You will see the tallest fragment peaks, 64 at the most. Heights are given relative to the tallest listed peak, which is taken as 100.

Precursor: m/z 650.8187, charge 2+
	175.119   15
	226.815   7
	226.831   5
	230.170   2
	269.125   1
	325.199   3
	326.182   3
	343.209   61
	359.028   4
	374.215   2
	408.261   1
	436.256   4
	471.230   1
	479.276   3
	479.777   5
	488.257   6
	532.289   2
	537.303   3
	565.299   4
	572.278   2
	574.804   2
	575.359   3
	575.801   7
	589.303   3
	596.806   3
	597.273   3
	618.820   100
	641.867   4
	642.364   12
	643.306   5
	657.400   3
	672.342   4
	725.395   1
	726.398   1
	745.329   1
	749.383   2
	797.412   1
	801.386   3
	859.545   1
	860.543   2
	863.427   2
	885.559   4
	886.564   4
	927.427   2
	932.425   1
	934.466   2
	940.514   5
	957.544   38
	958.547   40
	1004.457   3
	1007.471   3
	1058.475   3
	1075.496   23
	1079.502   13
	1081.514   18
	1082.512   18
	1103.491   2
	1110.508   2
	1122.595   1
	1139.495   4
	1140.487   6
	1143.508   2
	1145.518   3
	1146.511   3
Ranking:
#1 [TMTpro]-MEM[Oxidation]TNAQR: strong, 90%
Elemental formula: C45[13C]7H90N14[15N]2O18S2
Calculated monoisotopic mass: 1299.6236 Da
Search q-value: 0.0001
Peak assignments:
175.119 → y1+
374.215 → y3+
488.257 → y4+
589.303 → y5+
436.256 → b1+
565.299 → b2+
927.427 → b5+
471.230 → y4-NH3+
572.278 → y5-NH3+
672.342 → y6-CH4SO+
801.386 → y7-CH4SO+
749.383 → b4-CH4SO+
863.427 → b5-CH4SO+
934.466 → b6-CH4SO+
408.261 → a1+
537.303 → a2+
618.820 → precursor-CH4SO++

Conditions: Protease used: trypsin. Instrument: Orbitrap Fusion Lumos.